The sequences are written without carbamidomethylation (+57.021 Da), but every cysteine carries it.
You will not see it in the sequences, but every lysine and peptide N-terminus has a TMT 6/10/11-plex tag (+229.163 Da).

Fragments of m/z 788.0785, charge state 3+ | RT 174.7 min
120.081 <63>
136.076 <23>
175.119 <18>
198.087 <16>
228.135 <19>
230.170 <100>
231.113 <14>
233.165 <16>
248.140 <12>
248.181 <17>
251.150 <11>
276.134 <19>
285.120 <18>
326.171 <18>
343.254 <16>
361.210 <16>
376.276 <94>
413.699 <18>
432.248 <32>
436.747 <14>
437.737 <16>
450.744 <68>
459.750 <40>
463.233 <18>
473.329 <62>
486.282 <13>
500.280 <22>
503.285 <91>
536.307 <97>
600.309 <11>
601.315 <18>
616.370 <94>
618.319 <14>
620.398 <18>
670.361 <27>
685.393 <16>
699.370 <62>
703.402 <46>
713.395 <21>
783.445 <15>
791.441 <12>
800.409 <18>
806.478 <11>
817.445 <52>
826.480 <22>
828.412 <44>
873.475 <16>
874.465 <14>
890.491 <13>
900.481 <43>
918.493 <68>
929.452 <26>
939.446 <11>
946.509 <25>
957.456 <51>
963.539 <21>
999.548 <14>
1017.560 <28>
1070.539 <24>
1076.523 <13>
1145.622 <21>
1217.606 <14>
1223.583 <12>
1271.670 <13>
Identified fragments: 120.081 = immonium F; 136.076 = immonium Y; 228.135 = internal-VQ; 230.170 = tag ion; 248.140 = internal-QF-CO; 276.134 = internal-QF; 361.210 = b1; 376.276 = y1; 432.248 = b2; 503.285 = b3; 536.307 = y2; 616.370 = b4; 685.393 = b5-H2O; 699.370 = y3; 703.402 = b5; 817.445 = b6; 828.412 = y4; 900.481 = b7-H2O; 918.493 = b7; 939.446 = y5-H2O; 957.456 = y5; 999.548 = b8-H2O; 1017.560 = b8; 1070.539 = y6; 1145.622 = b9; 1217.606 = y7
Ranking:
1) MAAISNTVQFLEEYCK (confident, 99%)
Share of listed intensity explained: 61%
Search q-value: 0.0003
Neutral mass: 2361.214 Da

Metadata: Species of origin: Homo sapiens. Sample details: material: lung tissue; clinical group: never-smoker lung adenocarcinoma without EGFR or ALK alteration; extract: tryptic peptides, high-pH reversed-phase fraction, global proteome; fraction: 11. Digested with trypsin. Instrument = Q Exactive; fragmentation = HCD.